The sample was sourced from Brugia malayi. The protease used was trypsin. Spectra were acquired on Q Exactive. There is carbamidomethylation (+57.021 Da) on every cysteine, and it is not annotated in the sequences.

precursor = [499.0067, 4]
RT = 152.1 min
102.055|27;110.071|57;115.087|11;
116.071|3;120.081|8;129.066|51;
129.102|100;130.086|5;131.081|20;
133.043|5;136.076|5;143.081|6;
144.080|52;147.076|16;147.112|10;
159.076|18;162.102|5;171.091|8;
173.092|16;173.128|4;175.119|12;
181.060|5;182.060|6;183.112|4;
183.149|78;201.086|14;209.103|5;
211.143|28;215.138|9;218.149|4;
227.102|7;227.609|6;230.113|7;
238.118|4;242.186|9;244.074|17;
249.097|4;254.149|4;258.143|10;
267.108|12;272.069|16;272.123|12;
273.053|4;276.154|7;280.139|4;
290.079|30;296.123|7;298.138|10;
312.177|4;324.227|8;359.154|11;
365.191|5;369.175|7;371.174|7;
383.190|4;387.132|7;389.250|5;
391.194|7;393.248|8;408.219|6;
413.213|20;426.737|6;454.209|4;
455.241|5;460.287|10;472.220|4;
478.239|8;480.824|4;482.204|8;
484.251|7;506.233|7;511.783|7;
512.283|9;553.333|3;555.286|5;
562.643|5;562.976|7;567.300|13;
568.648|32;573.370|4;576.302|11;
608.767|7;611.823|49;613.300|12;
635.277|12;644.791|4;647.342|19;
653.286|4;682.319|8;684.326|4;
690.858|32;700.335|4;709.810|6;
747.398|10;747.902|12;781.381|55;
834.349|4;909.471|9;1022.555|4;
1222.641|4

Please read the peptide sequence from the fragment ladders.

The precursor at m/z 499.0067 with charge 4+ has a neutral mass of 1991.998 Da.

The y-ion series, read from the C-terminus, with a start of 19.018 (water plus a proton):
y1 147.112: +128.094 = K
y2 276.154: +129.042 = E
y3 413.213: +137.059 = H
y4 484.251: +71.038 = A
y5 555.286: +71.035 = A
y6 684.326: +129.040 = E
y7 781.381: +97.055 = P
y8 909.471: +128.090 = K
y9 1022.555: +113.084 = L/I
y11 1222.641: +200.086 = maybe A + E; order not shown
Remaining mass between the last y ion and MH+: 770.36 = a stretch of undetermined residues

b series, reading in from the N-terminus, initial value a proton (1.007):
b2 290.079: +289.072 = maybe C(+57.02) + E; order not shown
b3 387.132: +97.053 = P
b5 613.300: +226.168 = a gap consistent with L/I + L/I
b6 700.335: +87.035 = S

Between the cleavages of b 700.335 and y 1222.641, by the precursor mass: 71.04 = A

These steps get as far as [gap 289.072]P[gap 226.168]SA[gap 200.086]LKPEAAHEK, leaving the gaps open. Any L could be I.

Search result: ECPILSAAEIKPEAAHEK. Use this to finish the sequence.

289.072 = EC[Carbamidomethyl] (calculated 289.073)
226.168 = IL (calculated 226.168)
200.086 = AE (calculated 200.080)
Total: 1991.999 Da calculated, 1991.998 Da from the precursor.

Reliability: 0.99
Peak assignments:
102.06,a1
110.07,imm(H)
129.10,y1-18
130.09,y1-17
133.04,imm(C(cam))
147.11,y1
230.11,internal-SAA
258.14,y2-18
272.07,b2-18
272.12,internal-AAE
276.15,y2
280.14,internal-AAH
290.08,b2
298.14,internal-PEA
324.23,internal-PIL
359.15,internal-SAAE
369.18,internal-PEAA
371.17,internal-CPI
387.13,b3
391.19,y7(2+)
408.22,y11(3+)
413.21,y3
426.74,y16(4+)
455.24,y8(2+)
482.20,b4-18
484.25,y4
506.23,internal-PEAAH
511.78,y9(2+)
553.33,internal-PILSAA
555.29,y5
567.30,y10-18(2+)
568.65,y16(3+)
576.30,y10(2+)
611.82,y11(2+)
613.30,b5
635.28,internal-PEAAHE
647.34,y12(2+)
682.32,b6-18
684.33,y6
690.86,y13(2+)
700.34,b6
747.40,y14(2+)
747.90,y14(2+) isotope
781.38,y7
909.47,y8
1022.56,y9
1222.64,y11